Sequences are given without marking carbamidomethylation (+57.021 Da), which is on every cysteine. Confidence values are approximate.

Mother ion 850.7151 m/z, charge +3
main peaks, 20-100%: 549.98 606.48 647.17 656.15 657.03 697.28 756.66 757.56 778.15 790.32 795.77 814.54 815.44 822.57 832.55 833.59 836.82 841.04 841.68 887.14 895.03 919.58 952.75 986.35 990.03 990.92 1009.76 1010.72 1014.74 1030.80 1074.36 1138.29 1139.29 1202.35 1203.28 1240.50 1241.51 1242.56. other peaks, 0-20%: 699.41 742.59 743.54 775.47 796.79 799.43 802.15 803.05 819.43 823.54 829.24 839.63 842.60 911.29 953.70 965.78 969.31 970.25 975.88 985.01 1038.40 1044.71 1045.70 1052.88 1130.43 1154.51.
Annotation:
b11^2: 549.98
b12^2: 606.48
y5: 647.17
b13^2: 656.15
b14^2: 699.41
y6: 778.15
b16^2: 822.57
b17^2: 887.14
b18^2: 952.75
y8: 1038.40
b20^2: 1074.36
b21^2: 1138.29
b22^2: 1202.35
y10: 1240.50
y10 13C: 1241.51
Sequence: SGPAEATEKNILVSDMEMNEQQE
Chance of being right: 99%
Formula: C103H168N28O43S2; Theoretical neutral mass: 2549.1261 Da; Mass error: -1.0 ppm; Matched intensity: 37%; Source protein: C-type mannose receptor 2 (Mrc2, Q4TU93); Protein positions: 1458-1480; Observed mass: 2549.123 Da; Order taken from the database: S1-I11, N19-E20

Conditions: organism=Rattus norvegicus. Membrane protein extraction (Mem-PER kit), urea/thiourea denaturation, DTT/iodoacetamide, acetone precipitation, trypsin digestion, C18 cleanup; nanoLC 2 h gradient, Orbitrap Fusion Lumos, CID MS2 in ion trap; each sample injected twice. Proteolytic enzyme: trypsin. Source instrument: Orbitrap Fusion Lumos. Fragments were measured at unit resolution, so match them within 0.5 m/z.